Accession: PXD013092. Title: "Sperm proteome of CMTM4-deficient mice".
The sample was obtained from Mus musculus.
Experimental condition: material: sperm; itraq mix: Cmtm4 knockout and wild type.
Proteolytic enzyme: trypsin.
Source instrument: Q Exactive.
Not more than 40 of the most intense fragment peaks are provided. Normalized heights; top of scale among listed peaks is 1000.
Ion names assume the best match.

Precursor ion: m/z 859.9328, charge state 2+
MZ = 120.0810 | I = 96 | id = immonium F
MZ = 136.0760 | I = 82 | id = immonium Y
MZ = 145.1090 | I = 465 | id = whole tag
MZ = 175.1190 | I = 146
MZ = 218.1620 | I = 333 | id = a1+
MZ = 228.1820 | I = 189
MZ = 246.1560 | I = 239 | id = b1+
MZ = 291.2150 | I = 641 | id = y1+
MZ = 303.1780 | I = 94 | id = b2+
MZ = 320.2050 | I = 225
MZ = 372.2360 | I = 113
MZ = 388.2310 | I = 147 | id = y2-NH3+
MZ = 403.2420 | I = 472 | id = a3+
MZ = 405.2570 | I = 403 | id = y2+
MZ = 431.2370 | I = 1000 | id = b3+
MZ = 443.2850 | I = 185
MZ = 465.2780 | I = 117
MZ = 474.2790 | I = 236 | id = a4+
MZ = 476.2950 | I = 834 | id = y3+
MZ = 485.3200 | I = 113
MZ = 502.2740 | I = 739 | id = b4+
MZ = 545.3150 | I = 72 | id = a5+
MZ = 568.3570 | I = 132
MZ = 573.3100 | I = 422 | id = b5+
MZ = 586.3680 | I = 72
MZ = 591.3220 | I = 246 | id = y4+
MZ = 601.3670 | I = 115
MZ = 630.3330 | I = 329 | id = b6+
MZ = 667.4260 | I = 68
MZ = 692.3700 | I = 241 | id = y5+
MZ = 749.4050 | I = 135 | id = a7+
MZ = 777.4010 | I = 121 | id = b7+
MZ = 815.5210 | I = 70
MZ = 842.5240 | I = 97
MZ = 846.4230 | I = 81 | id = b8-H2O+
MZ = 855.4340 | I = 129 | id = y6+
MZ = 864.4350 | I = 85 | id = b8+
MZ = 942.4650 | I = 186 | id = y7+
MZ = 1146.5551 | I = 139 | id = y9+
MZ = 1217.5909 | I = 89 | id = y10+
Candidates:
1. (itraq4)-TGQAAGFSYTDANK(itraq4): 0.99
Monoisotopic mass: 1717.8515 Da | Error: -0.3 ppm | Protein match: Cytochrome c, somatic (Cycs, P62897) | Taxon: Mus musculus